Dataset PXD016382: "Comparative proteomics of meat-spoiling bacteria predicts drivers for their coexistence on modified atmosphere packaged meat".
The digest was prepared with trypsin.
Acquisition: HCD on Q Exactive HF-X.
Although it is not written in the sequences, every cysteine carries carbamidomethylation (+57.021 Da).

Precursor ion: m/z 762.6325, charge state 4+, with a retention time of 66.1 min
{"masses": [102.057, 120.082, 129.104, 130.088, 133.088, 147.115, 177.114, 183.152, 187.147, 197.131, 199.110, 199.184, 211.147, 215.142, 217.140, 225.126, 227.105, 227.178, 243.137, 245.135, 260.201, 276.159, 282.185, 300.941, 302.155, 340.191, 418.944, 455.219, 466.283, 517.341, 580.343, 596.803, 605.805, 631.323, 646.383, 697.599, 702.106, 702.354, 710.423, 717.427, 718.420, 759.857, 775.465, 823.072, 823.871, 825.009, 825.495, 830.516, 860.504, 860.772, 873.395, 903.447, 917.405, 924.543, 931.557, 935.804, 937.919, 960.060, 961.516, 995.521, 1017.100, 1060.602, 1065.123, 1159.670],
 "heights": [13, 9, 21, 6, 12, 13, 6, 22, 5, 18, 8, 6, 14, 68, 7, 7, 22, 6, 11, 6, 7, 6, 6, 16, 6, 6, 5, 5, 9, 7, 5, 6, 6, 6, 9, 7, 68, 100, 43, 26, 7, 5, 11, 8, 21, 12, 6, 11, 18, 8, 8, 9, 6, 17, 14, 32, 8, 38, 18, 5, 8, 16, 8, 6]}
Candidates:
  ELPELDDEFAKDIDEEVETLAELKEK (prob. 90%)
Modified residues: none
Elemental formula: C133H211N29O52
Precursor error: +8.2 ppm
Bonds covered: 11 of 25
Protein match: Trigger factor (tig, A0A4R9CHU2)
Species: Carnobacterium divergens
Precursor neutral mass: 3046.501 Da
Peak assignments:
702.35 → y24++++ isotope
702.11 → y24++++
215.14 → a2
935.80 → y24+++
717.43 → y6
129.10 → y1-H2O
1060.60 → y9
931.56 → y8
147.12 → y1
102.06 → a1
243.14 → b2
830.52 → y7
903.45 → y23+++
646.38 → y5
466.28 → y8++
120.08 → immonium F
517.34 → y4
225.13 → b2-H2O
1159.67 → y10
130.09 → y1-NH3
340.19 → b3
276.16 → y2
455.22 → PELD internal
580.34 → y10++